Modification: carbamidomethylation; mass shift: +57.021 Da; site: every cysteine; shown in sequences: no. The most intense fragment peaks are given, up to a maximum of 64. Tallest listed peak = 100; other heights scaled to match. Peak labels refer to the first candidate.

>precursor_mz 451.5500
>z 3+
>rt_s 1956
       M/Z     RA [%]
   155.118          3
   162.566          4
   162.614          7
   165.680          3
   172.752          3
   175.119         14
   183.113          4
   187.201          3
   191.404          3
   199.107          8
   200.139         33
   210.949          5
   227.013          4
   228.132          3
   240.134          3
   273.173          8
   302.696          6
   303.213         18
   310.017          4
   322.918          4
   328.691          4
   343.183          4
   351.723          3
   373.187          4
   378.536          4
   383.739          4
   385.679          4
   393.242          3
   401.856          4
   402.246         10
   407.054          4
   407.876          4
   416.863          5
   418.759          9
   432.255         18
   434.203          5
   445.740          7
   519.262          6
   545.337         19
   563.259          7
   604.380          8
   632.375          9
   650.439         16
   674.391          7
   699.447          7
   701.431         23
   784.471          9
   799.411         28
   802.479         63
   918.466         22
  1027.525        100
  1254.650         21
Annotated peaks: 175.119 [y1], 303.213 [y2], 432.255 [y3], 545.337 [y4], 273.173 [y4²⁺], 674.391 [y5], 563.259 [y8²⁺], 228.132 [b2], 328.691 [y5-H2O²⁺], 445.740 [y7-H3PO4²⁺], 1027.525 [y8-H3PO4], 200.139 [a2]
Call: NIHS[Phospho]FELEKR
Confidence in the match: 0.99
Theoretical neutral mass: 1351.6286 Da
Mass error: -0.3 ppm
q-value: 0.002

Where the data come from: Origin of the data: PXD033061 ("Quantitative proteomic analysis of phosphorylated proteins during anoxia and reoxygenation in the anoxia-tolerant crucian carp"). Sample: Carassius carassius. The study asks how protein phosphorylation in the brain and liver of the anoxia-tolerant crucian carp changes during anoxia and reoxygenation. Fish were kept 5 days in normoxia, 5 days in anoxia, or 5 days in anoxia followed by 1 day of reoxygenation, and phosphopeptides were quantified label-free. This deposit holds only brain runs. Sample conditions: material: brain; extract: phosphopeptides (TiO2 enrichment). The digest was prepared with trypsin. For these measurements the instrument was Q Exactive.